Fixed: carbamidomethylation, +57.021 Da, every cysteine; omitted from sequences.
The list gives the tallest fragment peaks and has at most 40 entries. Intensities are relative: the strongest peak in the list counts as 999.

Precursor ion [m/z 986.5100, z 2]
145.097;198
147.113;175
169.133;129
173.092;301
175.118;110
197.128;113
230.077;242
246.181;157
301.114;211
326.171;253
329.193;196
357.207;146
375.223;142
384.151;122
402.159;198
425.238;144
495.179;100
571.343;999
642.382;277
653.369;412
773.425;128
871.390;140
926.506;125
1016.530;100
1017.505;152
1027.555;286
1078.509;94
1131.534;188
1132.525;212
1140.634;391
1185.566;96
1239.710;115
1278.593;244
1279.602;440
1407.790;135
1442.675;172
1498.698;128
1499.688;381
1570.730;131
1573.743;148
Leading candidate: FDTGSGPAVLTSSVPVQPGR [probable]
Elemental formula: C86H138N24O29
Calculated mass: 1971.0062 Da
Explained intensity: 21%
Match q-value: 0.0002
Protein: Agrin (AGRN, A0A3Q1LTY7)
Position in protein: 1457-1476
Observed mass: 1971.005 Da
Assignments: {"y1": 175.12, "y3": 329.19, "y6": 653.37, "y9": 926.51, "y10": 1027.56, "y11": 1140.63, "y12": 1239.71, "y14": 1407.79}
Probably co-isolated: TANDAGYFDNEMAPVEVK (2+), giving y1 147.11, b2 173.09, y2 246.18, y3 375.22, b4 402.16, y5 571.34, y6 642.38, y7 773.43, y10 1131.53, y11 1278.59

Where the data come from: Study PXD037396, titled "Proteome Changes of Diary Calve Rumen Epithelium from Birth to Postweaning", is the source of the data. The sample was prepared from Bos taurus. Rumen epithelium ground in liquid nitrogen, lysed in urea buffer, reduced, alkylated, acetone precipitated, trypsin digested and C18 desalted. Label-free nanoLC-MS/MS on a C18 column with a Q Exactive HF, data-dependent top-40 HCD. Conditions of this sample: strain: Holstein; material: rumen epithelium. Digestion was done with trypsin. Instrument = Q Exactive HF; fragmentation = HCD.